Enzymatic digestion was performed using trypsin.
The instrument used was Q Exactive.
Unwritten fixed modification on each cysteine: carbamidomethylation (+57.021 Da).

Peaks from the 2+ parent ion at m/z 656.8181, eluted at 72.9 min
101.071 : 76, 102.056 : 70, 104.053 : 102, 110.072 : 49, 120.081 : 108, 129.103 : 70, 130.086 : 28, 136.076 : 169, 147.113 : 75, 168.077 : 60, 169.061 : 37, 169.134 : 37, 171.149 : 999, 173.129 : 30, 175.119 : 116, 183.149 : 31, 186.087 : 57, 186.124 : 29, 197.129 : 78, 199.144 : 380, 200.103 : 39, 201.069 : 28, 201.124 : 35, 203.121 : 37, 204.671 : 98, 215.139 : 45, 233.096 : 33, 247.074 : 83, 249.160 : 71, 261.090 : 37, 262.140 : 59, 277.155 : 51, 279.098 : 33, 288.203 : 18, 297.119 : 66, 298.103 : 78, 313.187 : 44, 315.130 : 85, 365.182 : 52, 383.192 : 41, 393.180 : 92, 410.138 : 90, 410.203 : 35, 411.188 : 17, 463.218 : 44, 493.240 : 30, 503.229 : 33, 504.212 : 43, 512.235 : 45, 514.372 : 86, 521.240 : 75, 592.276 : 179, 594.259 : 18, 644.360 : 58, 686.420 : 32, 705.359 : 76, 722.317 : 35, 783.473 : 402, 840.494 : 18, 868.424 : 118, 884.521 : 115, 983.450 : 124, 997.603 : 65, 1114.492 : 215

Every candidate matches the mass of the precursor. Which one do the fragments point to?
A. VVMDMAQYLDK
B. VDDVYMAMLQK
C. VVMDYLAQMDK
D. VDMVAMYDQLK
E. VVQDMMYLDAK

VVMDYLAQMDK, choice C. Ion matches (b and y): 6 for A, 1 for B, 10 for C, 2 for D and 3 for E.

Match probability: 99%
Fragment assignments: 171.149 = a2, 199.144 = b2, 1114.492 = y9, 592.276 = y5, 136.076 = Imm-Y, 983.450 = y8, 868.424 = y7, 104.053 = Imm-M, 393.180 = y3, 410.138 = internal MDY, 247.074 = internal MD, 101.071 = Imm-Q, 705.359 = y6, 521.240 = y4, 147.113 = y1, 249.160 = internal YL-28, 129.103 = y1-18, 262.140 = y2, 277.155 = internal YL, 313.187 = internal LAQ, 463.218 = internal DYLA, 504.212 = y4-17, 200.103 = internal AQ, 503.229 = y4-18, 279.098 = internal DY, 130.086 = y1-17
Probably mixed in: QGELTPGDIILR (2+), giving 175.119 = y1, 186.087 = b2, 288.203 = y2, 315.130 = b3, 514.372 = y4, 686.420 = y6, 783.473 = y7, 884.521 = y8, 997.603 = y9